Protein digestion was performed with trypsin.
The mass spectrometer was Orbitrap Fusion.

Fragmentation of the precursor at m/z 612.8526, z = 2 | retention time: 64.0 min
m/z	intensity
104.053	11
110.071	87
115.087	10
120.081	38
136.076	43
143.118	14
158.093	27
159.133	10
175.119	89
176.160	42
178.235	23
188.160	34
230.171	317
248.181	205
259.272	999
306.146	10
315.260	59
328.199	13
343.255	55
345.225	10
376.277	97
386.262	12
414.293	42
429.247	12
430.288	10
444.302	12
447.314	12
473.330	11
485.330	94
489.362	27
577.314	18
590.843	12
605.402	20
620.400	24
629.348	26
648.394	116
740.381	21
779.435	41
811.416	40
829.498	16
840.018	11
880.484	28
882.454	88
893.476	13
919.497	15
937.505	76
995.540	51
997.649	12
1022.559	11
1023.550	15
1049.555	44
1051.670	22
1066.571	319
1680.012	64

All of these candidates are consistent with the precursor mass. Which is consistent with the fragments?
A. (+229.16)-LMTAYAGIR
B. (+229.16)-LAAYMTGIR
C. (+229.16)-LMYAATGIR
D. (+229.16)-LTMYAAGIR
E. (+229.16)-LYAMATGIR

B, which is (+229.16)-LAAYMTGIR.

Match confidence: 0.99
Fragment ions: 104.053 -> imm(M) | 136.076 -> imm(Y) | 158.093 -> y1-NH3 | 175.119 -> y1 | 230.171 -> intact tag | 306.146 -> internal AAY | 315.260 -> a1 | 328.199 -> y3-NH3 | 343.255 -> b1 | 345.225 -> y3 | 414.293 -> b2 | 429.247 -> y4-NH3 | 485.330 -> b3 | 577.314 -> y5 | 620.400 -> a4 | 648.394 -> b4 | 740.381 -> y6 | 779.435 -> b5 | 811.416 -> y7 | 880.484 -> b6 | 882.454 -> y8 | 919.497 -> b7-H2O | 937.505 -> b7